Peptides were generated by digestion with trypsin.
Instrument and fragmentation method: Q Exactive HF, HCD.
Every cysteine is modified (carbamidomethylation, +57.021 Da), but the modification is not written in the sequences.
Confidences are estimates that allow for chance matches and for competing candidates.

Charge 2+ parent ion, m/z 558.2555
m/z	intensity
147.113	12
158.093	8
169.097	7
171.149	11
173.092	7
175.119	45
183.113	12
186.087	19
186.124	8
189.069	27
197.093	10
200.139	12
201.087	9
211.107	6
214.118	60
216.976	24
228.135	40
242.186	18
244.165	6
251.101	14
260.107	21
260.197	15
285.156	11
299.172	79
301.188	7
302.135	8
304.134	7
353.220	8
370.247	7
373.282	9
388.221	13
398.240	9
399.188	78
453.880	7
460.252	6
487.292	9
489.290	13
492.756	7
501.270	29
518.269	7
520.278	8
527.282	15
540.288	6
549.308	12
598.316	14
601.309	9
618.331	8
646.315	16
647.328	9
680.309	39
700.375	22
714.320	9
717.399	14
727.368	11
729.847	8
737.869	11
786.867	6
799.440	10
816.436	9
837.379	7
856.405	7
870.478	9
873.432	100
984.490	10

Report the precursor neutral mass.
(m/z − 1.00728) × 2 = 1114.496 Da.

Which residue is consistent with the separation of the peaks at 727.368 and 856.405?
Observed 129.037, residue mass 129.043, matched to glutamate (E).

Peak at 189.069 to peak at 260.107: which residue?
The observed gap, 71.038, agrees with the residue mass of alanine (A), 71.037.

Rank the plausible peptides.
1. MGAEEAKPPEG (confidence 99%)

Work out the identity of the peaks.
mz,ion
399.19,y4
189.07,b2
260.11,b3
527.28,y5
598.32,y6
727.37,y7
302.14,y3
856.41,y8

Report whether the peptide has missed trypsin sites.
There are none.